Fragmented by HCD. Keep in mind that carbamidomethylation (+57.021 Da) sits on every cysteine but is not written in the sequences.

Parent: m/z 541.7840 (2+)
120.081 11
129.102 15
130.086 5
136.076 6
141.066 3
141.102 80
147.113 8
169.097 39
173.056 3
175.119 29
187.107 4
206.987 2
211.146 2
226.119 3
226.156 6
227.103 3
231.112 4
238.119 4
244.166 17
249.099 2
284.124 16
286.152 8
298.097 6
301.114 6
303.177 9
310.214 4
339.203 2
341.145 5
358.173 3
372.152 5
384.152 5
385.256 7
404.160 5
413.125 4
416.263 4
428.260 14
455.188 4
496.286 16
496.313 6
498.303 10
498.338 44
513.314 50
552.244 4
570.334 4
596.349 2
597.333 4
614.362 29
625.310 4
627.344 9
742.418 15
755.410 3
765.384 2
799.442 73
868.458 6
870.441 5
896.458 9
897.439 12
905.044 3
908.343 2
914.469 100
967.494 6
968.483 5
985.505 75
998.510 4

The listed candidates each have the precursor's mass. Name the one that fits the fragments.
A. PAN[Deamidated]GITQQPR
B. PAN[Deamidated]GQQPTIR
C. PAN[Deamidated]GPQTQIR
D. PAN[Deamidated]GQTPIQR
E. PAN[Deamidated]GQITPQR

Option: D; peptide: PAN[Deamidated]GQTPIQR.

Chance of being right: 99%
Peaks accounted for: 141.102 a2 | 169.097 b2 | 173.056 internal N[Deamidated]G | 175.119 y1 | 211.146 internal PI | 284.124 b3 | 286.152 y2-NH3 | 301.114 internal N[Deamidated]GQ | 303.177 y2 | 339.203 internal PIQ | 341.145 b4 | 372.152 internal AN[Deamidated]GQ | 416.263 y3 | 496.286 y4-NH3 | 513.314 y4 | 552.244 b6-H2O | 596.349 y5-H2O | 597.333 y5-NH3 | 614.362 y5 | 742.418 y6 | 799.442 y7 | 896.458 y8-H2O | 897.439 y8-NH3 | 914.469 y8 | 967.494 y9-H2O | 968.483 y9-NH3 | 985.505 y9